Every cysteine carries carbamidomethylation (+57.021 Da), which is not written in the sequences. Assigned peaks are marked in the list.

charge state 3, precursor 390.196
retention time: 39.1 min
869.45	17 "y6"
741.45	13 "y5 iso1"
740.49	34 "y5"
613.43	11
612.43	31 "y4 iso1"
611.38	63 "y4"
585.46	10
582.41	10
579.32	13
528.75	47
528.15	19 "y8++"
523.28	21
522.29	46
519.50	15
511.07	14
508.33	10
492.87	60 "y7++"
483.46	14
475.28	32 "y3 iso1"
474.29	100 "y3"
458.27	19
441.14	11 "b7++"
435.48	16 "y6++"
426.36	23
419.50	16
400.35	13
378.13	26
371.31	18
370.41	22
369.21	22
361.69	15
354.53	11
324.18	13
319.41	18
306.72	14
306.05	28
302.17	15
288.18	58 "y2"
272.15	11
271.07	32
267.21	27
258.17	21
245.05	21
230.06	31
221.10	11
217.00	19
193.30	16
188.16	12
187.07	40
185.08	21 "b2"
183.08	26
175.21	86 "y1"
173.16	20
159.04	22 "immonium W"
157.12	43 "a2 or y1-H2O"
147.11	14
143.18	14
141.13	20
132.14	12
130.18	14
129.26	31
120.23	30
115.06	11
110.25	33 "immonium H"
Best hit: IADEEHWLR (almost certain)
Modified residues: none | Calculated mass: 1167.5673 Da | Bond coverage: 8 of 8 | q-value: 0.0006 | Measured neutral mass: 1167.566 Da

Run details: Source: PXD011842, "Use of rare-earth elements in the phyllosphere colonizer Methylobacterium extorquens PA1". The sample was sourced from Methylorubrum extorquens PA1. Sample details: strain: PA1; material: bacterial cells. Digestion enzyme: trypsin. Peptides were fragmented with HCD and the spectra were recorded on Orbitrap Fusion. Fragments were measured at unit resolution, so match them within 0.5 m/z.